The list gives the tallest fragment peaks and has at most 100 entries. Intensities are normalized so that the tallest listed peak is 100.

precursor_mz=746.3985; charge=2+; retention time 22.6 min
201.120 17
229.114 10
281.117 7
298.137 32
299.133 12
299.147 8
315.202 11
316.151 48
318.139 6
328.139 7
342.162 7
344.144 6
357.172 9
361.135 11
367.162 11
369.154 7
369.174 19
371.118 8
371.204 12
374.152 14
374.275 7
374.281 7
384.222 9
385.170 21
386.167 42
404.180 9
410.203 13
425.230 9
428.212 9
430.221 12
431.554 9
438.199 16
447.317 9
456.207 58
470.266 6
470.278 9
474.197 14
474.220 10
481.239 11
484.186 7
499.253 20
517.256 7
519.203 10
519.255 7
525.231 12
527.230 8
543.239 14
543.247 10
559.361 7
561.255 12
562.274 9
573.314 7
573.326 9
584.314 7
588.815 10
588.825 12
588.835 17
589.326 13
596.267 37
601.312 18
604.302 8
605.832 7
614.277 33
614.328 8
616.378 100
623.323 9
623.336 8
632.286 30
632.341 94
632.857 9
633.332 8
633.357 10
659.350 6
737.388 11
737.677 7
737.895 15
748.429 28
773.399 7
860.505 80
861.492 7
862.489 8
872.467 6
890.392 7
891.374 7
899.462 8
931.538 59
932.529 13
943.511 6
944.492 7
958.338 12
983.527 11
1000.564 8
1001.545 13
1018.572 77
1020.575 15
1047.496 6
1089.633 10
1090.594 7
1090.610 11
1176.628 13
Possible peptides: {"DLSSASAIMGNAKVK": "high"}
Mods: none | Elemental formula: C62H110N18O22S | Calculated mass: 1490.7763 Da | Bonds covered: 9 of 14 | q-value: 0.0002 | Order not fixed by the main ion series: D1-L2, S4-A5, I8-M9, K13-K15
Fragment ions: a2 (201.120) | b2 (229.114) | b3-H2O (298.137) | b3 (316.151) | int. GNAK (371.204) | int. MGNA (374.152) | y3 (374.275) | b4-H2O (385.170) | b5-H2O (456.207) | b5 (474.220) | b6-H2O (543.239) | y5 (559.361) | b6 (561.255) | y12++ (588.825) | y12++ isotope (589.326) | b7-H2O (614.277) | y6 (616.378) | y13-H2O++ (623.336) | b7 (632.286) | y13++ (632.341) | p-H2O++ (737.388) | p-NH3++ (737.895) | y8 (860.505) | y9 (931.538) | y10-H2O (1000.564) | y10-NH3 (1001.545) | y10 (1018.572) | b11 (1047.496) | y12 (1176.628)

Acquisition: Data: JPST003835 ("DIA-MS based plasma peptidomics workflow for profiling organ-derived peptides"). The sample originates from Mus musculus. Recorded for this sample: material: kidney; extract: endogenous peptide extract. Undigested sample; no protease applied. Data were collected on timsTOF HT.